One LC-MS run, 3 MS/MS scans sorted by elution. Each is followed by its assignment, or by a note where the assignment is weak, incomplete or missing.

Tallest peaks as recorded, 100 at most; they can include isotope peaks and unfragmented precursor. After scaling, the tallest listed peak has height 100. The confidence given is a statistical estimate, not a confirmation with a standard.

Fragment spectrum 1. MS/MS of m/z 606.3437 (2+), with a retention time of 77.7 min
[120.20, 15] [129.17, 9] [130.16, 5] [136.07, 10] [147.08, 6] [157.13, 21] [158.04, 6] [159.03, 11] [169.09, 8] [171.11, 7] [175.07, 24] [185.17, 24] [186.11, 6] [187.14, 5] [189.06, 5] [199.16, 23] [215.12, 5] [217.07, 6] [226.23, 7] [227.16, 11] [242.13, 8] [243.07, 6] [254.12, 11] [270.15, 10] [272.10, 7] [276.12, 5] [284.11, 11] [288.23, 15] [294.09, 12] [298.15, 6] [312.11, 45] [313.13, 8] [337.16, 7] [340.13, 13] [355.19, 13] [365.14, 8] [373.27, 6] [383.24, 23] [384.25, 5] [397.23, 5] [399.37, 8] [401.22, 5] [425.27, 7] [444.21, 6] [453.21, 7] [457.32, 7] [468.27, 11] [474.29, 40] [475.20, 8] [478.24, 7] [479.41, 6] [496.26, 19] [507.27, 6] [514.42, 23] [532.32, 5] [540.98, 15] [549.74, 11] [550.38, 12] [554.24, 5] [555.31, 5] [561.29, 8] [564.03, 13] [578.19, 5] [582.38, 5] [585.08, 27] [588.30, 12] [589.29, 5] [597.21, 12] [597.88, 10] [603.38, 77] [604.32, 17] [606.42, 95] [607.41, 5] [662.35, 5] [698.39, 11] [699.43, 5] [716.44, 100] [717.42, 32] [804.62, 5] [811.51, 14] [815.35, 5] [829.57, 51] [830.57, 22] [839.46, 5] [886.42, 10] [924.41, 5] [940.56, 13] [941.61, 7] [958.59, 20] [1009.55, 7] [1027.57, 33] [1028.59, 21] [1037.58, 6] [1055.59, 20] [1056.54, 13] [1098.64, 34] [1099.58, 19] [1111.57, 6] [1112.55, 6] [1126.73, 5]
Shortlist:
* LASE[Dehydrated]LLEWIR (60%)
* LAS[Dehydrated]ELLEWIR (25%)
The doubt is over which residue is modified.
Explained peaks, assuming the first:
- a2 or y1-H2O, 157.13
- immonium W, 159.03
- y1, 175.07
- b2, 185.17
- b3-H2O, 254.12
- y2-H2O, 270.15
- b3, 272.10
- y2, 288.23
- a4, 355.19
- b4-H2O, 365.14
- b4, 383.24
- b4+i, 384.25
- y3-NH3, 457.32
- a5, 468.27
- y3, 474.29
- y3+i, 475.20
- b5-H2O, 478.24
- b5, 496.26
- y8^2, 514.42
- y9^2, 549.74
- y4, 603.38
- y4+i, 604.32
- y5-H2O, 698.39
- y5, 716.44
- y5+i, 717.42
- y6-H2O, 811.51
- y6, 829.57
- y6+i, 830.57
- b8, 924.41
- y7, 940.56
- y7+i, 941.61
- y8, 1027.57
- y8+i, 1028.59
- b9, 1037.58
- y9, 1098.64
- y9+i, 1099.58

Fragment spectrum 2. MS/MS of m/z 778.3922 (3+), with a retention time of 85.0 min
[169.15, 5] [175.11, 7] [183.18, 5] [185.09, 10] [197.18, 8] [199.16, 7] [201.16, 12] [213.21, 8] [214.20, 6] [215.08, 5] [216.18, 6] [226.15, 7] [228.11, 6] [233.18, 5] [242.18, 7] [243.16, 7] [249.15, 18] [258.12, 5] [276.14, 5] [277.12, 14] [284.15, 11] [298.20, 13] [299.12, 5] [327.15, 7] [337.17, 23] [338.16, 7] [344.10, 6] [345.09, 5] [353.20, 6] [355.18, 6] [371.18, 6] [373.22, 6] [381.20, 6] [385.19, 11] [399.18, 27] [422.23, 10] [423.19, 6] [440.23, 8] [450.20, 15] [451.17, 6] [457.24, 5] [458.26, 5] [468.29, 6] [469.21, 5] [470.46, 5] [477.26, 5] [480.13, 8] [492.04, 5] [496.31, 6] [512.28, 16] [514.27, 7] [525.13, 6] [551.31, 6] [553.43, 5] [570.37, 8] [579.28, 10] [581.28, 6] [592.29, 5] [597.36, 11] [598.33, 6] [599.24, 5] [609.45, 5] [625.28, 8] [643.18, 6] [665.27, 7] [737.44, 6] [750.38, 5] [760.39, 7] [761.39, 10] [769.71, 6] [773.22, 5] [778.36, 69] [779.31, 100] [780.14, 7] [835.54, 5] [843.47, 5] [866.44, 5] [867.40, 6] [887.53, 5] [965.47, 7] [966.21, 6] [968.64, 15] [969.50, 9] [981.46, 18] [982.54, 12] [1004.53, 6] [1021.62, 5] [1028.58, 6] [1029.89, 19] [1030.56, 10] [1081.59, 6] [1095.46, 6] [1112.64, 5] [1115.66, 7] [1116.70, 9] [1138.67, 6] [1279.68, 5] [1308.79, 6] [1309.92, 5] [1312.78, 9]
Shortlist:
* EPQIEPTADLTGITNQLITC[Trioxidation]K (90%)
PTMs: trioxidation on C20
Calculated monoisotopic mass: 2332.1468 Da
Bonds covered: 12 of 20
Stretches of unproven order: E1-Q3, P6-A8, L10-T11, I13-T14, N15-Q16, C20-K21
Explained peaks:
- a2, 199.16
- y2, 298.20
- a3, 327.15
- b3-H2O, 337.17
- b3, 355.18
- y3-H2O, 381.20
- y3, 399.18
- b4, 468.29
- y4, 512.28
- b5-H2O, 579.28
- b5, 597.36
- y5, 625.28
- b8, 866.44
- y7, 867.40
- b9, 981.46
- b9+i, 982.54
- y9, 1081.59
- y10, 1138.67

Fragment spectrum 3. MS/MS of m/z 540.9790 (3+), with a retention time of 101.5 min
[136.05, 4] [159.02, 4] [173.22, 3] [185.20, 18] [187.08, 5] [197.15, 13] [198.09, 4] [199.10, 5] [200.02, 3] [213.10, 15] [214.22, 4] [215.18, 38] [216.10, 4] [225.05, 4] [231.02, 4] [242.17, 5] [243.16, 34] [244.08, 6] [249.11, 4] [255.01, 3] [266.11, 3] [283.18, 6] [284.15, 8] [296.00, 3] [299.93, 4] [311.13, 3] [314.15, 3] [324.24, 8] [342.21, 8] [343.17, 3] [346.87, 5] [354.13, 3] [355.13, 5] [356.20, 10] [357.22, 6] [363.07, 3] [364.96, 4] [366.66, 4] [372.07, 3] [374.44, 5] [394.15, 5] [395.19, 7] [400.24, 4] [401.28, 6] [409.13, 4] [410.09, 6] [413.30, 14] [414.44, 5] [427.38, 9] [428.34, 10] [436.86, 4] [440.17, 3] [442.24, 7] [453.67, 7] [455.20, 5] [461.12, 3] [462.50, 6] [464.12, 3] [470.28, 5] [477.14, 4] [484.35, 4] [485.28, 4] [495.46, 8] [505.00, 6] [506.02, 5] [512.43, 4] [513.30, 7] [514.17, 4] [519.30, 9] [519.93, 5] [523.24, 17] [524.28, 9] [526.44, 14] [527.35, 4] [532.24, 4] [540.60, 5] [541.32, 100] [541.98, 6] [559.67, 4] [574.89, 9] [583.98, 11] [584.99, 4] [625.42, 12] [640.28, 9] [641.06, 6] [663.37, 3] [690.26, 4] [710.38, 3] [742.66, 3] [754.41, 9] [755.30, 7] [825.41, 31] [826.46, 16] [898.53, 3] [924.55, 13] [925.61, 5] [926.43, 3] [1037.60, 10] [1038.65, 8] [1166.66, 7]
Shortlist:
* EIVLELVAQ[Deamidated]VLEHK (99%)
PTMs: deamidation on Q9
Calculated monoisotopic mass: 1619.9134 Da
Bonds covered: 10 of 13
Stretches of unproven order: E1-I2, L11-E12, H13-K14
Explained peaks:
- a2, 215.18
- b2, 243.16
- y2-H2O, 266.11
- y2, 284.15
- b3-H2O, 324.24
- b3, 342.21
- y3-H2O, 395.19
- y3 or y7^2, 413.30
- y11^3 or a4, 427.38
- b4, 455.20
- y9^2, 519.30
- y4, 526.44
- y4+i, 527.35
- y10^2, 583.98
- y5, 625.42
- y11^2, 640.28
- y6, 754.41
- y7, 825.41
- y7+i, 826.46
- y8, 924.55
- y8+i, 925.61
- y9, 1037.60
- y9+i, 1038.65
- y10, 1166.66

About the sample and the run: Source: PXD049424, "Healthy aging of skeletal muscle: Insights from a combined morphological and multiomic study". The specimen is from Homo sapiens. Label-free proteomic profiling of healthy human skeletal muscle biopsies from two groups, to describe molecular differences in muscle under physiological conditions. The proteomes of the two groups were compared as part of a combined morphological, transcriptomic and proteomic study. Recorded for this sample: material: skeletal muscle biopsy; clinical group: healthy (no neuromuscular disorder); extract: whole tissue protein lysate, tryptic digest. The digesting enzyme was trypsin. Acquisition: HCD on Orbitrap Fusion Lumos. Fragment tolerance: 0.5 m/z.